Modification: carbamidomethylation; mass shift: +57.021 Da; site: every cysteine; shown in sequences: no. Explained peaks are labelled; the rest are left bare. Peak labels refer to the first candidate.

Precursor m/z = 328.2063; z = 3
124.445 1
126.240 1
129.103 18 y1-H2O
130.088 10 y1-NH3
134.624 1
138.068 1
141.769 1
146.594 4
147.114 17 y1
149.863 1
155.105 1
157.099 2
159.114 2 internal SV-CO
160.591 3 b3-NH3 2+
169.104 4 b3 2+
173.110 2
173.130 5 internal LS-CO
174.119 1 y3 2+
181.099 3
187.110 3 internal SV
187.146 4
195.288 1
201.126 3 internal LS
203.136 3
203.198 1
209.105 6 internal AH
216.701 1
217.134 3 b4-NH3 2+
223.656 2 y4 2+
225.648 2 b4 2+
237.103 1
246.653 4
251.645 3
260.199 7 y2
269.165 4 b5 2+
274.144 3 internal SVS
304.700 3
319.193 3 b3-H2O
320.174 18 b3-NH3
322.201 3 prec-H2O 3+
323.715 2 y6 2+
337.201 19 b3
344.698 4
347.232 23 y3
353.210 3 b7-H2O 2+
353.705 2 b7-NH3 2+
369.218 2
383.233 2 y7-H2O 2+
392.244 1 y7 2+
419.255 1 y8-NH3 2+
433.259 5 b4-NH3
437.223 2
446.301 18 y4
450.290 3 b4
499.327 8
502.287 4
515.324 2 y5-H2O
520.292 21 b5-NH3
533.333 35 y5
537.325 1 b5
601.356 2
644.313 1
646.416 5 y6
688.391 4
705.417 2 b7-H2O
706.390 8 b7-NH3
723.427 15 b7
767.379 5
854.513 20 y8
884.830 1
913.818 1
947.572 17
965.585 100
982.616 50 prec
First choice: KAHLSVSIK - 99%
PTMs: none
Formula: C44H79N13O12
Mass error: -0.0 ppm
Matched intensity: 65%
Protein match: Ribosomal protein S23a (rps23a, E2CWI8)
Stretches of unproven order: none

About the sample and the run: The origin of the sample is Diplonema papillatum. For digestion, trypsin was used. Note that the instrument was LTQ Orbitrap Elite. Fragment m/z values are singly charged equivalents where a charge could be assigned, and as recorded otherwise.